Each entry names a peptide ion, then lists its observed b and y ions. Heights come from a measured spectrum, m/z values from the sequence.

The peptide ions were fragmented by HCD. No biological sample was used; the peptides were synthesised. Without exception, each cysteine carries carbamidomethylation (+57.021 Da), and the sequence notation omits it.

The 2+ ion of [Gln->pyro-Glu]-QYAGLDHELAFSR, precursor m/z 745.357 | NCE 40
ion 175.119: 440 "y1"; ion 262.151: 250 "y2"; ion 275.103: 150 "b2"; ion 346.140: 880 "b3"; ion 403.161: 410 "b4"; ion 409.219: 260 "y3"
ion 430.225: 330 "y7^2"; ion 480.257: 610 "y4"; ion 487.738: 90 "y8^2"; ion 516.245: 40 "b5"; ion 544.280: 30 "y9^2"; ion 572.791: 60 "y10^2"
ion 593.341: 1000 "y5"; ion 608.309: 90 "y11^2"; ion 631.272: 20 "b6"; ion 722.383: 920 "y6"; ion 768.331: 240 "b7"; ion 859.442: 800 "y7"
ion 897.374: 260 "b8"; ion 974.469: 520 "y8"; ion 1010.458: 80 "b9"; ion 1081.495: 70 "b10"; ion 1087.553: 80 "y9"; ion 1144.575: 140 "y10"
ion 1215.612: 40 "y11"

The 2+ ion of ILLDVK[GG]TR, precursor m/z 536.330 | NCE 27
ion 175.119: 60 "y1"; ion 227.175: 450 "b2"; ion 276.167: 30 "y2"; ion 340.259: 20 "b3"; ion 423.246: 170 "y6^2"; ion 455.286: 30 "b4"
ion 479.788: 170 "y7^2"; ion 518.305: 90 "y3"; ion 617.373: 100 "y4"; ion 732.400: 290 "y5"; ion 845.484: 1000 "y6"; ion 958.568: 130 "y7"

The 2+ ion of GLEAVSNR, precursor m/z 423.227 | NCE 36
ion 171.113: 600 "b2"; ion 175.119: 390 "y1"; ion 238.135: 10 "y4^2"; ion 289.162: 120 "y2"; ion 300.155: 140 "b3"; ion 371.193: 30 "b4"
ion 376.194: 900 "y3"; ion 475.262: 620 "y4"; ion 546.299: 1000 "y5"; ion 675.342: 780 "y6"

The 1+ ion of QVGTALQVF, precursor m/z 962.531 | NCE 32
ion 166.086: 481 "y1"; ion 228.134: 1000 "b2"; ion 265.155: 148 "y2"; ion 285.156: 333 "b3"; ion 386.203: 481 "b4"; ion 393.213: 222 "y3"
ion 457.241: 778 "b5"; ion 506.297: 74 "y4"; ion 570.325: 1000 "b6"; ion 698.383: 481 "b7"; ion 797.452: 185 "b8"

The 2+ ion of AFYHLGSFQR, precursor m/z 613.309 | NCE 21
ion 175.119: 130 "y1"; ion 219.113: 130 "b2"; ion 303.178: 20 "y2"; ion 382.176: 50 "b3"; ion 422.725: 700 "y7^2"; ion 450.246: 50 "y3"
ion 504.257: 880 "y8^2"; ion 519.235: 380 "b4"; ion 537.278: 90 "y4"; ion 577.791: 130 "y9^2"; ion 594.299: 1000 "y5"; ion 632.319: 660 "b5"
ion 689.341: 70 "b6"; ion 707.383: 520 "y6"; ion 776.373: 40 "b7"; ion 844.442: 290 "y7"; ion 1007.506: 110 "y8"; ion 1051.500: 70 "b9"

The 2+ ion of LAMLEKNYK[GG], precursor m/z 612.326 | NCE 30
ion 185.128: 790 "b2"; ion 261.156: 490 "y1"; ion 316.169: 480 "b3"; ion 424.219: 260 "y2"; ion 429.253: 60 "b4"; ion 454.745: 120 "y6^2"
ion 520.266: 460 "y7^2"; ion 538.262: 210 "y3"; ion 558.296: 70 "b5"; ion 666.357: 450 "y4"; ion 795.400: 1000 "y5"; ion 800.433: 110 "b7"
ion 908.484: 930 "y6"; ion 963.497: 150 "b8"; ion 1039.524: 690 "y7"; ion 1110.561: 330 "y8"

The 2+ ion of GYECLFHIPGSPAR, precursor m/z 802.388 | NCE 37
ion 175.119: 170 "y1"; ion 221.092: 160 "b2"; ion 343.209: 60 "y3"; ion 350.135: 80 "b3"; ion 430.241: 20 "y4"; ion 487.262: 40 "y5"
ion 510.165: 40 "b4"; ion 559.260: 10 "b9^2"; ion 584.315: 1000 "y6"; ion 623.249: 30 "b5"; ion 627.824: 10 "y11^2"; ion 697.399: 250 "y7"
ion 770.318: 20 "b6"; ion 834.458: 290 "y8"; ion 907.377: 90 "b7"; ion 981.526: 210 "y9"; ion 1020.461: 40 "b8"; ion 1094.611: 60 "y10"
ion 1254.641: 30 "y11"